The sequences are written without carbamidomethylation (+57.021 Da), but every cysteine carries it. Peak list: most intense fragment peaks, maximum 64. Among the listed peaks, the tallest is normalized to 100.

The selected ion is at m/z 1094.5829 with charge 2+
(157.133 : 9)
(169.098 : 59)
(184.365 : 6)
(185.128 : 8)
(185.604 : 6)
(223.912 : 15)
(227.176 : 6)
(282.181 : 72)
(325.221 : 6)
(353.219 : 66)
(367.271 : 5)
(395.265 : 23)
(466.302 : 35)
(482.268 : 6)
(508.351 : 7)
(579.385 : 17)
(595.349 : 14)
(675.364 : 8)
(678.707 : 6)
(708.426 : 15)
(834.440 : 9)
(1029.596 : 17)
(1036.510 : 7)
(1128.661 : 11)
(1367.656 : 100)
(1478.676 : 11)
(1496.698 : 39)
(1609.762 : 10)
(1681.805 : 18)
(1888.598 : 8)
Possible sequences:
* LLPAIALEPFSSDVEMLTNK	90%
PTMs: none | Monoisotopic mass: 2187.1497 Da | Precursor mass error: +0.7 ppm | Matched intensity: 65% | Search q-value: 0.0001 | Organism: Nitrososphaera viennensis | Order not shown by the fragments: P3-A4, P9-D13, V14-K20
Explained peaks: 834.44 is y7; 1367.66 is y12; 1496.70 is y13; 227.18 is b2; 395.27 is b4; 508.35 is b5; 579.39 is b6; 1478.68 is y13-H2O; 367.27 is a4; 282.18 is int LPA; 353.22 is int PAIA; 466.30 is int PAIAL; 595.35 is int PAIALE

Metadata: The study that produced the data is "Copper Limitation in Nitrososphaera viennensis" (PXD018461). In terms of species, the sample is from Nitrososphaera viennensis EN76. Sample details: strain: EN76; material: cells; treatment: copper limitation (TETA chelator); time: 13 days; extract: TRIzol protein extract. Proteins were cut into peptides with trypsin. Run on Q Exactive Plus. Peaks come from MaxQuant's processed lists, in which most multiply charged fragments are given as 1+.